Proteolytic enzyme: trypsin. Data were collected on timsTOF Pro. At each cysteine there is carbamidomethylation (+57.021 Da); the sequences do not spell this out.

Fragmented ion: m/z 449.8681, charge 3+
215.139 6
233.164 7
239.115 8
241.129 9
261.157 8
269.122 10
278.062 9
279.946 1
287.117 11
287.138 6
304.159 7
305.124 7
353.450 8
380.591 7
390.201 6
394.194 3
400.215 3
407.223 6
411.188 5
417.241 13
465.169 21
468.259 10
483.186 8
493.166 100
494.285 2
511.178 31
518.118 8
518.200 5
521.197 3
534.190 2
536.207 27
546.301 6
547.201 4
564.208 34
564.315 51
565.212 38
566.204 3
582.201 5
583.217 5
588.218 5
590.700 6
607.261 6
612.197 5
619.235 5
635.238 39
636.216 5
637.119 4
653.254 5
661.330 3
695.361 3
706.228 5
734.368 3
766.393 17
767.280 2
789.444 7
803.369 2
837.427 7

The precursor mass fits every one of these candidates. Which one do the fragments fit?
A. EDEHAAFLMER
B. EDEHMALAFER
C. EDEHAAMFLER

Final answer: C, EDEHAAMFLER.

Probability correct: 99%
Peaks accounted for:
- 287.138: y2-NH3
- 304.159: y2
- 390.201: FLE internal
- 400.215: y3-NH3
- 417.241: y3
- 483.186: a4
- 493.166: b4-H2O
- 511.178: b4
- 546.301: y4-H2O
- 564.208: b5-H2O
- 564.315: y4
- 635.238: b6-H2O
- 653.254: b6
- 695.361: y5
- 766.393: y6
- 837.427: y7